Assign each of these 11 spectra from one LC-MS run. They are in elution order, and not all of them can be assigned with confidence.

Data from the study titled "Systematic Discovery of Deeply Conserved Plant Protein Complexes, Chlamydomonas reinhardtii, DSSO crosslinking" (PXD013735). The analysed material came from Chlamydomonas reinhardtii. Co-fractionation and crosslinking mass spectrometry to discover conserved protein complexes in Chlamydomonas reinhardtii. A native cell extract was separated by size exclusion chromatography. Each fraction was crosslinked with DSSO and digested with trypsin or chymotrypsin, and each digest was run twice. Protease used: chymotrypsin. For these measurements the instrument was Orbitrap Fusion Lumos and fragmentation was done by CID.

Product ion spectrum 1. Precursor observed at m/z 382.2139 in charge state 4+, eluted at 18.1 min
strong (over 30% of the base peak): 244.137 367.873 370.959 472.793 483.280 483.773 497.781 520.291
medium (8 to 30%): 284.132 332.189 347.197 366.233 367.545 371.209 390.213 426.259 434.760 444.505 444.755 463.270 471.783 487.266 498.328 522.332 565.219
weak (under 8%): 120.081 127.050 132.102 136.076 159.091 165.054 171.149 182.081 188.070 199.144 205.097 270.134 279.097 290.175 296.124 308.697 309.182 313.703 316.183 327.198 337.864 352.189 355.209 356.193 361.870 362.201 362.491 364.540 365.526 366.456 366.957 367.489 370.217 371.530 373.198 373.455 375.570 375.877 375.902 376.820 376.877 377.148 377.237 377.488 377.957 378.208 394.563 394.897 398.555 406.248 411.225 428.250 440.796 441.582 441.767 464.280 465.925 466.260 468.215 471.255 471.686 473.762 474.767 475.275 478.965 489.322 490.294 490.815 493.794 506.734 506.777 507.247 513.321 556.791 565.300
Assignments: imm(W) 159.091, y1 205.097, y4^2 244.137, b8^3 290.175, b9^3 309.182, b10^3 347.197, precursor-NH3^4 377.957, precursor-NH3^4 13C 378.208, y3 390.213, b12^3 398.555, b7^2 406.248, b8^2 434.760, b9^2 463.270, y4 487.266, b10^2 520.291
Ranked matches: {"LLRRSNAGGNPGKW": "99%"}
Calculated monoisotopic mass: 1524.8273 Da
Cleavages seen: 7 of 13
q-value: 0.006

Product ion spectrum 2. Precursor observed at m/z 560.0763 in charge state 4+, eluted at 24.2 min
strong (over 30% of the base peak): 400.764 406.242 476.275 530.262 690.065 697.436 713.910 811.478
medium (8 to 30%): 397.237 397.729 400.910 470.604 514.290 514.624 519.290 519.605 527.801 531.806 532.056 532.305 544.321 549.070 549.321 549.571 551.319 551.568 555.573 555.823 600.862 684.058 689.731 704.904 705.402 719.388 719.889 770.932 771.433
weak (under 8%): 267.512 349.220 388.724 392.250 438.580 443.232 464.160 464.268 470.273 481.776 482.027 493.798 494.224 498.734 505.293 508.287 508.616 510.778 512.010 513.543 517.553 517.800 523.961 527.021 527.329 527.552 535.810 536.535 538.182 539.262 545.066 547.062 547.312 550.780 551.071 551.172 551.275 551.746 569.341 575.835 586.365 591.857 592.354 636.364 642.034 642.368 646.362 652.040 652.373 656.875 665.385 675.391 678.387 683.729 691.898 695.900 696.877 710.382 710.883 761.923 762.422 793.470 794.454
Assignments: y6^3 267.512, b6^2 349.220, y6-NH3^2 392.250, b7-H2O^2 397.237, b7-NH3^2 397.729, y6^2 400.764, y10^3 400.910, b7^2 406.242, y12^3 476.275, y8^2 493.798, b9-NH3^2 510.778, y13^3 514.290, y13^3 13C 514.624, y17^4 517.553, y17^4 13C 517.800, b9^2 519.290, int(LREK) 527.329, y9-NH3^2 535.810, y9^2 544.321, precursor-H2O^4 555.573, precursor-NH3^4 555.823, b5 569.341, b10^2 575.835, y10-H2O^2 591.857, y10-NH3^2 592.354, y10^2 600.862, y16^3 652.040, y16^3 13C 652.373, y11-NH3^2 656.875, y11^2 665.385, y17^3 689.731, y17^3 13C 690.065, b6 697.436, y12-H2O^2 704.904, y12-NH3^2 705.402, b13-H2O^2 710.382, b13-H2O^2 13C 710.883, y12^2 713.910, b13^2 719.388, b13^2 13C 719.889, y13-H2O^2 761.923, y13-NH3^2 762.422, y13^2 770.932, y13^2 13C 771.433, b7-H2O 793.470, b7-NH3 794.454, b7 811.478
Ranked matches: {"GILREKNPELTGERRRTVL": "99%"}
Calculated monoisotopic mass: 2236.2764 Da
Cleavages seen: 10 of 18
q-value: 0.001

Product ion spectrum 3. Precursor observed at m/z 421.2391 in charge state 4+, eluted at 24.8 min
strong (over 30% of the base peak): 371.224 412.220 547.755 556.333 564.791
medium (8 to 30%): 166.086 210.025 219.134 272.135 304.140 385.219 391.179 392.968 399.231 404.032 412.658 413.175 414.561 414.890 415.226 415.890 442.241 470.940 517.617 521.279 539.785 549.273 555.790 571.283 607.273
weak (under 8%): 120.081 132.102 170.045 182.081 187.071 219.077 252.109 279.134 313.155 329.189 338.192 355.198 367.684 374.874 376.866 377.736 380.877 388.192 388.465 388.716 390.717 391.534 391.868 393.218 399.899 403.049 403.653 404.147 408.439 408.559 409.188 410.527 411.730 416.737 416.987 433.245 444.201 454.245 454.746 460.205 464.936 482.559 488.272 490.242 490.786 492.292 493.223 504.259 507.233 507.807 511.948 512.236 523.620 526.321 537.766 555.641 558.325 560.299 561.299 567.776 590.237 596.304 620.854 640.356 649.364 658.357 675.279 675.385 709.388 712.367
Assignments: y1 132.102, b2 272.135, y9^3 371.224, b3 385.219, precursor-H2O^4 416.737, precursor-H2O^4 13C 416.987, y11^3 433.245, b4 442.241, y12^3 470.940, y8^2 507.807, b13^3 517.617, y9^2 556.333, b5 571.283, y10^2 620.854, y11-H2O^2 640.356, y11^2 649.364
Ranked matches: {"RDIGEPIKRRAEEL": "90%"}
Calculated monoisotopic mass: 1680.9271 Da
Cleavages seen: 6 of 13
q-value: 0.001

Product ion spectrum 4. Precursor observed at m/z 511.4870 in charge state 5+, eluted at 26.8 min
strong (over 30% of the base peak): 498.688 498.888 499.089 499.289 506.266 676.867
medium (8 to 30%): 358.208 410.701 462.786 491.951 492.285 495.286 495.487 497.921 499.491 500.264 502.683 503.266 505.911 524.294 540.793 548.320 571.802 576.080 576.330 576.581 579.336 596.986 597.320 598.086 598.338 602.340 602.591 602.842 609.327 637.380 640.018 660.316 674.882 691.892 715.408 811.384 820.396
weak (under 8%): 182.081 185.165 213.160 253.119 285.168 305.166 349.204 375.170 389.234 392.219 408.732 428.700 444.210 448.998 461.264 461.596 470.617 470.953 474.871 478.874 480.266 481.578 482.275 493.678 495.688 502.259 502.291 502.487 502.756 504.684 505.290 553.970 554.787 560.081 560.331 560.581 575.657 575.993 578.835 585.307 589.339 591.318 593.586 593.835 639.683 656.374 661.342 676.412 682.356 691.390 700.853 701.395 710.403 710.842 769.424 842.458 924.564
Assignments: y2 253.119, b2 285.168, y22^5 480.266, y13^3 491.951, y13^3 13C 492.285, precursor-CH4SO^5 498.688, precursor-CH4SO^5 13C 498.888, precursor-CH4SO^5 13C2 499.089, precursor-CH4SO^5 13C3 499.289, b5 524.294, b10^2 540.793, y15^3 553.970, y16^3 596.986, y16^3 13C 597.320, y10-NH3^2 602.340, y10-NH3^2 13C 602.842, b6 637.380, y17^3 639.683, y17^3 13C 640.018, b19^3 701.395
Ranked matches: {"RQPAALKEGEVGPM[Oxidation]RRPVLAKSF": "90%"}
Calculated monoisotopic mass: 2552.4009 Da
Cleavages seen: 9 of 22
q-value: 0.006

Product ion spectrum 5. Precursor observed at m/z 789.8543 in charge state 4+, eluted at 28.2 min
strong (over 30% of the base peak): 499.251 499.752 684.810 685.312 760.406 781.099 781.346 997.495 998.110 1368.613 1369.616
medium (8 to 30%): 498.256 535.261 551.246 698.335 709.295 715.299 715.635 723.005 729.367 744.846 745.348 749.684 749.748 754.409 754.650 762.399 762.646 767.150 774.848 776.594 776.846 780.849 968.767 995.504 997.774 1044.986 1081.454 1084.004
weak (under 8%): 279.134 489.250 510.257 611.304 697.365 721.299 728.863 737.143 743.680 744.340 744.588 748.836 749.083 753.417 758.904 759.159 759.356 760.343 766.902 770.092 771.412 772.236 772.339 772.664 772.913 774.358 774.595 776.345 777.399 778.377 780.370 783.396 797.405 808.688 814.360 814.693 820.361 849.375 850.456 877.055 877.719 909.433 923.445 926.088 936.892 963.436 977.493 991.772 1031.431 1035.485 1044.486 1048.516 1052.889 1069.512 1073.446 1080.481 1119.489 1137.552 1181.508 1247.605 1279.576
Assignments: y9-H2O^2 489.250, y9^2 498.256, y4 510.257, y5 611.304, y6 698.335, b20^3 721.299, y7 797.405, b23^3 820.361, b24^3 849.375, b17^2 936.892, b27^3 968.767, y9-H2O 977.493, y9 995.504, b28^3 997.774, b28^3 13C 998.110, b20^2 1081.454
Ranked matches: {"ARDSSSSSTC[Carbamidomethyl]NM[Oxidation]DTEKVSTTPTVSTKESF": "90%"}
Calculated monoisotopic mass: 3155.3871 Da
Cleavages seen: 8 of 28
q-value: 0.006

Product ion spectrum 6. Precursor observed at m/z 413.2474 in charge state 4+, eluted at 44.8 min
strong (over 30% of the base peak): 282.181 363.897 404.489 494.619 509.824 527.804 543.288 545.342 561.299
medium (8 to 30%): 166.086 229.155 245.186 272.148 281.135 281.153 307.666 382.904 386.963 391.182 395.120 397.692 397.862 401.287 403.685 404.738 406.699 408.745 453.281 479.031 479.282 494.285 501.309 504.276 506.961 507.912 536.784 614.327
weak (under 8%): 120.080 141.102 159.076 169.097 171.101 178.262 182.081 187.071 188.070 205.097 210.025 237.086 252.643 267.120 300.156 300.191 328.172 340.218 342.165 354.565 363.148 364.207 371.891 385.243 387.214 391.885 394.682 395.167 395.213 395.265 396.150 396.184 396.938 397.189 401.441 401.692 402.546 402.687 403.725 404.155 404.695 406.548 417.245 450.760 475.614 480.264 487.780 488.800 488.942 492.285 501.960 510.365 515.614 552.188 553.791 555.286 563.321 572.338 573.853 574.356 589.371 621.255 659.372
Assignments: b2-NH3 169.097, y4^2 252.643, y5-H2O^2 272.148, y5^2 281.153, int(DLA) 300.156, y6-H2O^2 307.666, b9^3 340.218, b10^3 363.897, y7-H2O^2 364.207, b11^3 382.904, precursor-H2O^4 408.745, y3 417.245, b8^2 453.281, b9-NH3^2 501.309, y4 504.276, b14^3 506.961, b9^2 509.824, y5-H2O 543.288, b10^2 545.342, y5 561.299, b11^2 573.853, b11^2 13C 574.356, y6-H2O 614.327
Ranked matches: {"KGKLHLIDLAGSERL": "90%"}
Calculated monoisotopic mass: 1648.9624 Da
Cleavages seen: 6 of 14
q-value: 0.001

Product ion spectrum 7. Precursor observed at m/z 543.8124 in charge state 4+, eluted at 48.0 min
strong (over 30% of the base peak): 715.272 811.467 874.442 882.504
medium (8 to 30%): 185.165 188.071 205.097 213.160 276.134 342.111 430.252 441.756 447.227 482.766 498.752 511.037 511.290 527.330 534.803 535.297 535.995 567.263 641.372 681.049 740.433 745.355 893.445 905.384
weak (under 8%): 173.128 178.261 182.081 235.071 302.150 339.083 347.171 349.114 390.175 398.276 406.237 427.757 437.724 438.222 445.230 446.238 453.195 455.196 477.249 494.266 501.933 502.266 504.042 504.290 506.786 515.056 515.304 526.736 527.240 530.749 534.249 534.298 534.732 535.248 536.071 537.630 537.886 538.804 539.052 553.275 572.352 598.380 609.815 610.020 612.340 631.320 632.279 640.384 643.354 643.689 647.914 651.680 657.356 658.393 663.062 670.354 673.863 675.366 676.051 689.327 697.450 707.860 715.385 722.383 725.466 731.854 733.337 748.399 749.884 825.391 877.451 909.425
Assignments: b7^2 390.175, y19^4 515.056, y19^4 13C 515.304, y15^3 535.995, b11^2 553.275, b5 567.263, y11^2 598.380, b12^2 609.815, b18^3 643.354, b18^3 13C 643.689, y12^2 647.914, b13^2 673.863, b19^3 681.049, y13^2 697.450, b14-H2O^2 715.385, y6 725.466
Ranked matches: {"DASRHPDVVAGIKTPRQVLL": "90%"}
Calculated monoisotopic mass: 2171.2175 Da
Cleavages seen: 11 of 19
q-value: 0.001

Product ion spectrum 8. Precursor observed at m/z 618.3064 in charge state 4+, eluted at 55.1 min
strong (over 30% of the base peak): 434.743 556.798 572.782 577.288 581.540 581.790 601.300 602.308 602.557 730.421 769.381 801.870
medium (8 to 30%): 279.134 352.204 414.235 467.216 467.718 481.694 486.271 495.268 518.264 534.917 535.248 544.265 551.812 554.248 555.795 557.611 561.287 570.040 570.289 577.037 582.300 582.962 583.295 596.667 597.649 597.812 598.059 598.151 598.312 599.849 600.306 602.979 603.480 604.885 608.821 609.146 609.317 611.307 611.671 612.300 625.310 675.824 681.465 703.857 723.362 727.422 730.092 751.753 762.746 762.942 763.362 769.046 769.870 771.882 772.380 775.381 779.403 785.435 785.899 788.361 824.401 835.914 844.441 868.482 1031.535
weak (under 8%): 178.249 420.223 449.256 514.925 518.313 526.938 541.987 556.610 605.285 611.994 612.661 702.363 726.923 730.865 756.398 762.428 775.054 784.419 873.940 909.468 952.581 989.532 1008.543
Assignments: y8^2 434.743, b13^3 534.917, b13^3 13C 535.248, y14^3 556.610, y5-NH3 598.312, b10-H2O^2 602.308, b10^2 611.307, y11^2 625.310, b11^2 675.824, b19^3 723.362, b20^3 769.046, b20^3 13C 769.381, b13^2 801.870, y8 868.482
Ranked matches: {"RM[Oxidation]GTLIDRFDEHDGPVRGVHF": "90%"}
Calculated monoisotopic mass: 2469.1972 Da
Cleavages seen: 6 of 20
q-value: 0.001

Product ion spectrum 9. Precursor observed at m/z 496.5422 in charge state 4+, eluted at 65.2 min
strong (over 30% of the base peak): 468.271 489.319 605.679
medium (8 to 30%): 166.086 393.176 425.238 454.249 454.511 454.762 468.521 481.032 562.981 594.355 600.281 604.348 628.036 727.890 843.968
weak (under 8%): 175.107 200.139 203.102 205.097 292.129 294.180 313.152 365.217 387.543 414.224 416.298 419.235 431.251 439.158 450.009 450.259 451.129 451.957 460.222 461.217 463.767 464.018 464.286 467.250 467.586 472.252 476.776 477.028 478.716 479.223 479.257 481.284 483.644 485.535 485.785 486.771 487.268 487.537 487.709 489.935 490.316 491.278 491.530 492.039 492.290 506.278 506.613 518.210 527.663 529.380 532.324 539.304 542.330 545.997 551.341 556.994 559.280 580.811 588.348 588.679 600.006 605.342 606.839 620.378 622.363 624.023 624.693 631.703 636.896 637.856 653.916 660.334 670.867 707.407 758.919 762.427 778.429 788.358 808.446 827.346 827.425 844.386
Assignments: a2 175.107, y3-NH3^2 200.139, b2 203.102, y3 416.298, b8^2 472.252, y12^3 489.319, precursor-H2O^4 492.039, precursor-NH3^4 492.290, b5 518.210, y13^3 527.663, y4 529.380, y14^3 551.341, y15^3 594.355, b11^2 606.839, y16^3 628.036, b12^2 670.867, b13^2 727.890
Ranked matches: {"TTEADLRRVVAQNIKRL": "99%"}
Calculated monoisotopic mass: 1982.1385 Da
Cleavages seen: 10 of 16
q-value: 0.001

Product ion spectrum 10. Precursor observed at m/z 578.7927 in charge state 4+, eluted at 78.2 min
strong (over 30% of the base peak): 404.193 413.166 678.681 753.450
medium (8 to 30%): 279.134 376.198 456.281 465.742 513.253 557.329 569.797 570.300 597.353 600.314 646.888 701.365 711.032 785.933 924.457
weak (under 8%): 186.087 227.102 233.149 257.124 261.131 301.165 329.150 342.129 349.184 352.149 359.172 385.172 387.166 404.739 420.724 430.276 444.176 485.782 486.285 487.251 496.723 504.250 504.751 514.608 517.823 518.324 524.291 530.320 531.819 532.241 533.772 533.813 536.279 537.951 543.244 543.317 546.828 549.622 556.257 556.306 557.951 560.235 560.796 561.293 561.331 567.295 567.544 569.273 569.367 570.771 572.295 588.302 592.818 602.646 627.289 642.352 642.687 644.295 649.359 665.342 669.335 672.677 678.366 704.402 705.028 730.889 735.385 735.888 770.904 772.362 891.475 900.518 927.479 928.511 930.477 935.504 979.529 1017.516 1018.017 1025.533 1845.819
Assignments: y2 279.134, b9^2 536.279, b15^3 537.951, b10^2 592.818, b17^3 602.646, b11^2 649.359, b19^3 678.681, b20^3 711.032, b13^2 735.385, b13^2 13C 735.888, b14^2 770.904, y7 772.362, b19^2 1017.516, b19^2 13C 1018.017
Ranked matches: {"KTTFDDHLLIIGDAAGHIDPY": "90%"}
Calculated monoisotopic mass: 2311.1485 Da
Cleavages seen: 9 of 20
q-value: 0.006

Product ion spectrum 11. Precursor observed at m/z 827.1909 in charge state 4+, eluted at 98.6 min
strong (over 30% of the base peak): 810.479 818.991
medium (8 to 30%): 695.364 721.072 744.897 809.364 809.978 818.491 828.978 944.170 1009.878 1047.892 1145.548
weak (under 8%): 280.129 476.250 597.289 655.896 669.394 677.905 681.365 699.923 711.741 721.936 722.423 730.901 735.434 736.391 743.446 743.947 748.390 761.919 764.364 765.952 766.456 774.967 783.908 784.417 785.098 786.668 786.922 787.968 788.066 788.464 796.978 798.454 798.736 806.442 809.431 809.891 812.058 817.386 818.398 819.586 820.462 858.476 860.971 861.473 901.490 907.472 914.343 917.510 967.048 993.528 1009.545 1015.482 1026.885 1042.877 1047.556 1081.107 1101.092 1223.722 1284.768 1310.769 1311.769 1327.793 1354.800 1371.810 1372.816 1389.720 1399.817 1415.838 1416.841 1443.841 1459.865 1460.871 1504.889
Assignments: y2 280.129, y4 476.250, b19^3 721.072, b14-H2O^2 787.968, b14-NH3^2 788.464, b14^2 796.978, b25^3 944.170, y26^3 993.528, b27^3 1009.545, b27^3 13C 1009.878, b28^3 1047.556, b28^3 13C 1047.892, b19^2 1081.107, y10 1145.548
Ranked matches: {"DLVIDAEVARRKLLEDNPIPSINEEPVNF": "60%"}